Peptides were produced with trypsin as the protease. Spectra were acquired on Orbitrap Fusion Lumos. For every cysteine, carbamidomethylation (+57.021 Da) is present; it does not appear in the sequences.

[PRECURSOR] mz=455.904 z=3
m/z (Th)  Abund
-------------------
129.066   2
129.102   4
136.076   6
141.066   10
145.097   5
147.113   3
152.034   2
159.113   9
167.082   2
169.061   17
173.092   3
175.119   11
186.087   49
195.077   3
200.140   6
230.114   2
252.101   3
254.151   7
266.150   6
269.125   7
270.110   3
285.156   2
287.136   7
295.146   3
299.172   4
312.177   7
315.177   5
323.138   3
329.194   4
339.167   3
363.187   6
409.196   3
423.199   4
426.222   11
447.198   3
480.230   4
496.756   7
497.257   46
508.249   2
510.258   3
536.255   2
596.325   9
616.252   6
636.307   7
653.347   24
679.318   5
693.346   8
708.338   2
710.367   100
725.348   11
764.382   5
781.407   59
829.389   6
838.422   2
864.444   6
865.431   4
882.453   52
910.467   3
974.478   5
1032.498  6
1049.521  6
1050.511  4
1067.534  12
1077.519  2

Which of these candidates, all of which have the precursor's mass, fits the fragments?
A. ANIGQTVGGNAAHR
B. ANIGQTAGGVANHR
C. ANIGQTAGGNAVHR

Candidate B, ANIGQTAGGVANHR. Matched b and y ions by option: 7 for A, 12 for B and 10 for C.

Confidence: confident, 99%
Fragment ions: y1 = 175.119 | y2 = 312.177 | y3 = 426.222 | y4 = 497.257 | y5 = 596.325 | y6 = 653.347 | y7 = 710.367 | y8 = 781.407 | y9 = 882.453 | y11 = 1067.534 | b2 = 186.087 | b3 = 299.172 | y3-NH3 = 409.196 | y4-NH3 = 480.230 | y7-NH3 = 693.346 | y8-NH3 = 764.382 | y9-H2O = 864.444 | y9-NH3 = 865.431 | y10-H2O++ = 496.756 | y11-H2O = 1049.521 | y11-NH3 = 1050.511 | b2-NH3 = 169.061 | b4-NH3 = 339.167 | internal AG = 129.066 | internal TA-CO = 145.097 | internal TA = 173.092 | internal QT = 230.114 | internal GQT-H2O = 269.125 | internal NIG = 285.156 | internal GQT = 287.136